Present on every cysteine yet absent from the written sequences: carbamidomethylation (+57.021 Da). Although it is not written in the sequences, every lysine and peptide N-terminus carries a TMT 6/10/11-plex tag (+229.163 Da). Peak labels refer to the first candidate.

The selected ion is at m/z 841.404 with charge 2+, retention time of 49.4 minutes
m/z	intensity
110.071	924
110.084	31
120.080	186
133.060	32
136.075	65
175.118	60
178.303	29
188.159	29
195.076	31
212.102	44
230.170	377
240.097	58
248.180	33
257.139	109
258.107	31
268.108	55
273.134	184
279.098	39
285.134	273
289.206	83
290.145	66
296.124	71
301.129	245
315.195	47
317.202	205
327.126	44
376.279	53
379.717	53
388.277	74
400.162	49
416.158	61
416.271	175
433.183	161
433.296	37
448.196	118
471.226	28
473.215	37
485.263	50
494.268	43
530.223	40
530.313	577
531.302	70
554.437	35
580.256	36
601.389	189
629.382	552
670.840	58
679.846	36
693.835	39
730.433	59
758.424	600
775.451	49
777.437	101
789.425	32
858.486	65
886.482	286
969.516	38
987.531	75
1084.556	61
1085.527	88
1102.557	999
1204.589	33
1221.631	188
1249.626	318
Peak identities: b8 1102.557; H immonium 110.071; b5 758.424; b3 530.313; b4 629.382; cleaved tag 230.170; b9 1249.626; b6 886.482; internal-FH 285.134; internal-HY 301.129; b1 317.202; a4 601.389; a9 1221.631; F immonium 120.080; internal-HY-CO 273.134; b2 416.271; y3 433.183; internal-FHY 448.196; internal-FH-CO 257.139; b8-NH3 1085.527; a1 289.206; b7 987.531; a2 388.277; y2 296.124; a6 858.486; Y immonium 136.075; y3-NH3 416.158; b8-H2O 1084.556; a5 730.433; internal-EQ-H2O 240.097; internal-DFH 400.162; y2-NH3 279.098; b7-H2O 969.516; y4 580.256; y1 133.060; internal-EQ 258.107
Match: SVNVEQTDFHYN [confident, 99%]
Chemical formula: C71[13C]4H109N18[15N]O25; Backbone bonds with an ion: 11 of 11; Measured neutral mass: 1680.793 Da; Termini: one end was not made by the enzyme

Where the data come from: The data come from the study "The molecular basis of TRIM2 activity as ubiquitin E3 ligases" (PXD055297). The study's record names Homo sapiens and Mus musculus. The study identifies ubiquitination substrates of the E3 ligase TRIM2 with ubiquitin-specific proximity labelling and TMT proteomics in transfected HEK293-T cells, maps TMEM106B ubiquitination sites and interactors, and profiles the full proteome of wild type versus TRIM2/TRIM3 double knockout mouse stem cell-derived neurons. Experimental condition: method: TMT isobaric labelling, high pH reversed-phase fractionation, nanoLC-MS/MS DDA; fraction: fraction 7. The proteins were cleaved with trypsin. Fragmentation by HCD.